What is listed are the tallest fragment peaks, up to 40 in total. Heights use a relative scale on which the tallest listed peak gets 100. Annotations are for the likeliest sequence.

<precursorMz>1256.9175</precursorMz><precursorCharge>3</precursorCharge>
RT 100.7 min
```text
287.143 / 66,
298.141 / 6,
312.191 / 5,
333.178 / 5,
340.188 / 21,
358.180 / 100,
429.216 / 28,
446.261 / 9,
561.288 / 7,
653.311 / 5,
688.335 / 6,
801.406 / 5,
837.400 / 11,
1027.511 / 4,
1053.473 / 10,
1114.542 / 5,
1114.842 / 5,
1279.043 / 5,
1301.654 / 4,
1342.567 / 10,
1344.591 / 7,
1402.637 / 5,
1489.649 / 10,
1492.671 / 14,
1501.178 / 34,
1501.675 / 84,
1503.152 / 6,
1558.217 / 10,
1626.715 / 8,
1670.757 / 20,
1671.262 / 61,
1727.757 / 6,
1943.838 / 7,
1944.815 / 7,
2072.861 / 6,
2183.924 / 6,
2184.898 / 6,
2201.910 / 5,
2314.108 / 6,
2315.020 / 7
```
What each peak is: {"333.178": "y3 +EGK", "446.261": "y4 +I", "561.288": "y5 +D", "837.400": "y7 +FE", "1053.473": "y9 +TD", "1342.567": "y12 +SSD", "1489.649": "y13 +F", "1626.715": "y14 +H", "1727.757": "y15 +T", "1943.838": "y17 +SE", "2072.861": "y18 +E", "1344.591": "y23(2+)", "1501.178": "y26(2+) +PTD", "1670.757": "y29(2+) +PEI", "287.143": "b2 +[Acetyl]-MI", "358.180": "b3 +A", "429.216": "b4 +A", "1492.671": "y26-NH3(2+)", "298.141": "APE internal", "312.191": "IPT internal", "340.188": "PEI internal", "653.311": "PEIPTD internal", "688.335": "PTDFNL internal", "1501.675": "y26(2+) 13C", "1671.262": "y29(2+) 13C"}
Top candidate: [Acetyl]-MIAAPEIPTDFNLLQESETHFSSDTDFEDIEGK
P(correct): 99%
Mods: acetylation on the N-terminus | Molecular formula: C165H246N38O61S | Monoisotopic mass: 3767.7036 Da | Share of listed intensity explained: 87% | Protein match: Cohesin subunit SA-2 (STAG2, Q8N3U4) | Measured neutral mass: 3767.731 Da | Residues whose order the peaks leave open: M1-I2, P5-I7, P8-D10, F11-Q15, S17-E18, S22-D24, T25-D26, F27-E28, E31-K33

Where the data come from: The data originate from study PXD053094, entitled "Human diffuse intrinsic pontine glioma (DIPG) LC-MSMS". The sample was obtained from Homo sapiens. Experimental condition: material: anti-Flag immunoprecipitate from whole-cell lysate; extract: Flag affinity pull-down, SDS-PAGE gel bands. The digestion used trypsin. MS2 spectra: HCD, acquired on Q Exactive HF.